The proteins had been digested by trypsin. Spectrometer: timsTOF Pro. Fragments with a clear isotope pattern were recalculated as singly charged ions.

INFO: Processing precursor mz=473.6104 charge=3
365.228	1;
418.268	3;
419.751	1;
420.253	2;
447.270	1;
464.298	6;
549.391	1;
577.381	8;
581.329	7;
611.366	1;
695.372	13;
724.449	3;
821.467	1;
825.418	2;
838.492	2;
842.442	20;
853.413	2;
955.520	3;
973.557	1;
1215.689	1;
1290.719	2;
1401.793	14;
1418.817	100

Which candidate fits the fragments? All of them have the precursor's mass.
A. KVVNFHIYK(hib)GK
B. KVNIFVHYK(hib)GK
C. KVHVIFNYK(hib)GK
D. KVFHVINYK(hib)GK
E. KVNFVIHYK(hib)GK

Option: C; peptide: KVHVIFNYK(hib)GK. Matches (b and y ions) = 6 for A, 6 for B, 13 for C, 9 for D and 6 for E.

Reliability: 90%
Peaks accounted for:
1418.817 p+
842.442 y6+
695.372 y5+
577.381 b5+
581.329 y4+
464.298 b4+
418.268 y3+
724.449 b6+
955.520 y7+
838.492 b7+
825.418 y6-NH3+
1290.719 y10+
821.467 b7-NH3+
419.751 b7++
1215.689 b9+
365.228 b3+
447.270 b4-NH3+